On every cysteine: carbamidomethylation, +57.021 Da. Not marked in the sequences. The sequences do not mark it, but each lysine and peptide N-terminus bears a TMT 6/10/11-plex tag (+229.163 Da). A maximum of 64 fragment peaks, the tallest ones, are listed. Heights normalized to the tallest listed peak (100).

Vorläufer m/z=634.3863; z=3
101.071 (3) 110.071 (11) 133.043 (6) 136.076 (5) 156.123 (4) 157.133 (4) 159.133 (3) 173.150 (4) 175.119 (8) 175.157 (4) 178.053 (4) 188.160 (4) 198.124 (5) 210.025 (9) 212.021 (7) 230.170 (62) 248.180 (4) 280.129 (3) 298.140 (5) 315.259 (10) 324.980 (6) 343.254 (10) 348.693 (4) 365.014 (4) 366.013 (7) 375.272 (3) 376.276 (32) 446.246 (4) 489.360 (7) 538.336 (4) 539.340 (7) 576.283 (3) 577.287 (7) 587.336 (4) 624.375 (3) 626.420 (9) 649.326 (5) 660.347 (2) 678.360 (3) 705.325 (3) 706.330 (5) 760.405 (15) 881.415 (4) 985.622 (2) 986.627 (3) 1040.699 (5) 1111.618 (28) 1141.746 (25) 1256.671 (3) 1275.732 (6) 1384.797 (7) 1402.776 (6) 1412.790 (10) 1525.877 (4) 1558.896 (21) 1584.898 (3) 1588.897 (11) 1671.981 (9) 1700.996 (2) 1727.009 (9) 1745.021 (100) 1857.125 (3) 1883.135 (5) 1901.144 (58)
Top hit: IGGSTDTGKHIK [0.99]
Formula: C75[13C]12H148N19[15N]3O24
Calculated monoisotopic mass: 1900.1350 Da
Precursor mass error: +1.1 ppm
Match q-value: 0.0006
From protein: Dolichyl-diphosphooligosaccharide--protein glycosyltransferase subunit STT3A (STT3A, P46977)
Location: 602-613
Organism: Homo sapiens
Neutral mass: 1900.137 Da
Labelled peaks: 110.071 is Imm-H; 230.170 is cleaved tag; 315.259 is a1; 343.254 is b1; 376.276 is y1; 489.360 is y2; 626.420 is y3; 760.405 is b6; 1040.699 is y5; 1141.746 is y6; 1275.732 is b9; 1384.797 is a10; 1412.790 is b10; 1525.877 is b11; 1558.896 is y11; 1901.144 is precursor

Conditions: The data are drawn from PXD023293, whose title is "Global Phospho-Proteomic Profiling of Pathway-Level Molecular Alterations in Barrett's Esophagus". The material is from Homo sapiens. Digestion of the proteins employed trypsin. Source instrument: Q Exactive HF-X. Peaks come from MaxQuant's processed lists, in which most multiply charged fragments are given as 1+.